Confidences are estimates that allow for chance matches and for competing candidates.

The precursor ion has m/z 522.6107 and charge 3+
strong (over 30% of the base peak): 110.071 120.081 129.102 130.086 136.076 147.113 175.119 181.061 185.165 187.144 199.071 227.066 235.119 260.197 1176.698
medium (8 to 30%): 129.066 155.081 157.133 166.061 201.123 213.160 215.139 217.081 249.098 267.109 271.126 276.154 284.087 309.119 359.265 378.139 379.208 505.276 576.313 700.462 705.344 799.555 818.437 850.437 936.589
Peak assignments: 147.113 -> y1 +K, 260.197 -> y2 +I, 359.265 -> y3 +V, 700.462 -> y6 +EVL, 936.589 -> y8 +HV, 129.102 -> y1-H2O, 130.086 -> y1-NH3, 227.066 -> b2-H2O, 284.087 -> b3-H2O, 217.081 -> a2, 110.071 -> Imm-H
Peptide candidates:
1) EDGAQEHVEVLVIK [high]
PTMs: none
Monoisotopic mass: 1564.8097 Da
Mass error: +0.4 ppm
Explained intensity: 43%
Bond coverage: 5 of 13
Measured neutral mass: 1564.810 Da

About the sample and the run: Species in the dataset: Spodoptera frugiperda and Trichoplusia ni. Sample conditions: strain: Sf21; material: cells; extract: tryptic peptides, high pH reversed-phase prefractionated; method: MaxQuant Andromeda peak list, HCD FTMS. Proteins were cut into peptides with trypsin. Fragment m/z values are singly charged equivalents where a charge could be assigned, and as recorded otherwise.